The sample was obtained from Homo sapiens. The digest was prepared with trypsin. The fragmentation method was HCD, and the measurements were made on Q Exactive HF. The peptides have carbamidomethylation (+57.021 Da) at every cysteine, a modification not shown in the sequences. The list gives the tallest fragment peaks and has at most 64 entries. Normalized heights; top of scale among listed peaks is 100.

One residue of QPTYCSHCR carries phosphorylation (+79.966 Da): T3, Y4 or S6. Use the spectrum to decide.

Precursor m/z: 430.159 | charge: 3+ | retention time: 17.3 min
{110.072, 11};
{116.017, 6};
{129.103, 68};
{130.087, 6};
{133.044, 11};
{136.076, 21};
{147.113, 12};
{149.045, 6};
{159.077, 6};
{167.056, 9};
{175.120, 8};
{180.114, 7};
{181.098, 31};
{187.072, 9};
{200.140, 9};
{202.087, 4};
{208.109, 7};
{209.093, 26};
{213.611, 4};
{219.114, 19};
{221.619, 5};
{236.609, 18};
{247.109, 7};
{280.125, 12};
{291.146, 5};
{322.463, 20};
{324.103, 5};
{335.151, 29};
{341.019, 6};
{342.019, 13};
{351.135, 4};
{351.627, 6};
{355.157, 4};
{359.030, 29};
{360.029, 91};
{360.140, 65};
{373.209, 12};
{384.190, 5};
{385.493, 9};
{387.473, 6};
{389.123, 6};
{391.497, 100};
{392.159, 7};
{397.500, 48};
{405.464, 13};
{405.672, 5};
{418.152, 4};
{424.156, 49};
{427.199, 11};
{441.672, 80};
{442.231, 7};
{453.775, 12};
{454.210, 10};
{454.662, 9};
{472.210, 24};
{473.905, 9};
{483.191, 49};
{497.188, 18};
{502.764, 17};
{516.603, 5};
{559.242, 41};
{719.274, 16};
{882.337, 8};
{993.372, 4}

When tested against y_6++ at 441.672 and y_6+ at 882.337, the placement at T3 holds and the placement at Y4 does not. Placement on T3 fits y_5++ at 360.140, y_6++ at 441.672 and y_4+ at 559.242; placement on S6 does not. T3 bears the modification, and the peptide is QPT(ph)YCSHCR.

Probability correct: 99%
Peak labels:
175.12  y_1+ +R
335.15  y_2+ +C
472.21  y_3+ +H
236.61  y_3++
559.24  y_4+ +S
280.13  y_4++
719.27  y_5+ +C
360.14  y_5++
882.34  y_6+ +Y
441.67  y_6++
387.47  y_8+++ +PT(ph)
351.14  y_5-H2O++
351.63  y_5-NH3++
483.19  y_7-H3PO4++
208.11  b_2-H2O+
209.09  b_2-NH3+
389.12  b_3-H2O+
397.50  parent-H3PO4+++
424.16  parent-H2O+++
324.10  internal-YC
110.07  imm H
133.04  imm C(cam)
136.08  imm Y